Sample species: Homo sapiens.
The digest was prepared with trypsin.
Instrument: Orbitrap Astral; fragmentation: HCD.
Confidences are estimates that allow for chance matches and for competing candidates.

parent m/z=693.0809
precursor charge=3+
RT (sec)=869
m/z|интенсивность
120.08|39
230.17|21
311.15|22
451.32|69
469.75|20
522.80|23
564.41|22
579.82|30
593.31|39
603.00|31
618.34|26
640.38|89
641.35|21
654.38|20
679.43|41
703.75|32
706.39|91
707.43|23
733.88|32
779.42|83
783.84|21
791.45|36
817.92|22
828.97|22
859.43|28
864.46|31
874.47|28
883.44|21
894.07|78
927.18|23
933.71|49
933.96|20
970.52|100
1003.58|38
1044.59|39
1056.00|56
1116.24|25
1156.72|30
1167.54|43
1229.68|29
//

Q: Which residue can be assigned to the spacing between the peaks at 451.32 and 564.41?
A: The step is 113.09; leucine or isoleucine (L/I) has residue mass 113.08 and matches it.

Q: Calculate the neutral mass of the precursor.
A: (m/z − 1.00728) × 3 = 2076.221 Da.

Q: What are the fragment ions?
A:
| m/z | ion |
|---|---|
| 451.32 | y(1) |
| 564.41 | y(2) |
| 679.43 | y(3) |
| 593.31 | b(2) |
| 706.39 | b(3) |
| 874.47 | b(5) |
| 1044.59 | b(7) |

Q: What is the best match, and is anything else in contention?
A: [TMTpro]-C[Carbamidomethyl]QLPALGLLQDIK[TMTpro] (0.99)

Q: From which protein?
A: E3 ubiquitin-protein ligase TRIM11 (TRIM11, Q96F44), residues 236 to 248.

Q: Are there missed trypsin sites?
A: The peptide contains none.